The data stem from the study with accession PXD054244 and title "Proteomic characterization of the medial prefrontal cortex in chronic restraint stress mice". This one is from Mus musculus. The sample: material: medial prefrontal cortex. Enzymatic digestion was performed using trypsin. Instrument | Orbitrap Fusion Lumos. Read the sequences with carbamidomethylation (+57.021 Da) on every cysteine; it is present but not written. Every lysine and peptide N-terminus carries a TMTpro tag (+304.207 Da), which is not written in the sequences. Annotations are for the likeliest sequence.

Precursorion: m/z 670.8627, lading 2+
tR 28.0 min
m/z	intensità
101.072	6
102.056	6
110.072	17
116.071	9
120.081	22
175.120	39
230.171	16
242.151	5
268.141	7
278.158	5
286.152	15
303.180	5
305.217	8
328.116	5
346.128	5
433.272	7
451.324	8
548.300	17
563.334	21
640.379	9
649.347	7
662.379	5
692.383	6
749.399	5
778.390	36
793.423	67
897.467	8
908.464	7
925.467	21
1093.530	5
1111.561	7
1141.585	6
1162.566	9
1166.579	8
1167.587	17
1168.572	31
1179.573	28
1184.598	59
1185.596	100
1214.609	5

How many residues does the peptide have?
The peptide has 8 residues.

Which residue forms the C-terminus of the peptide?
R, that is, arginine.

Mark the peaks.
{"imm. Q": 101.072, "imm. E": 102.056, "imm. F": 120.081, "y1": 175.120, "internal IQ": 242.151, "y2-NH3": 286.152, "y2": 303.180, "whole tag": 305.217, "internal DTE-H2O": 328.116, "internal DTE": 346.128, "b1": 433.272, "b2": 548.300, "y4": 563.334, "b3": 649.347, "y5": 692.383, "b4": 778.390, "y6": 793.423, "a5": 897.467, "y7": 908.464, "b5": 925.467, "b7": 1166.579}

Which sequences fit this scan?
QDTEFIQR
Confidence in the match: probable, 85%
Also possible: QDTEFLQR (unlikely, 15%)
I/L variants: identical fragment masses.

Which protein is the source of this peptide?
Complex I intermediate-associated protein 30, mitochondrial (Ndufaf1, Q9CWX2), residues 226 to 233 (other genes whose proteins hold it: 1).

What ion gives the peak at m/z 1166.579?
That peak, m/z 1166.579, is b7: the first 7 residues (QDTEFIQ), charge 1+.

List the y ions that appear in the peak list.
y1, y2, y4, y5, y6 and y7.

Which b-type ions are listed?
b1, b2, b3, b4, b5 and b7.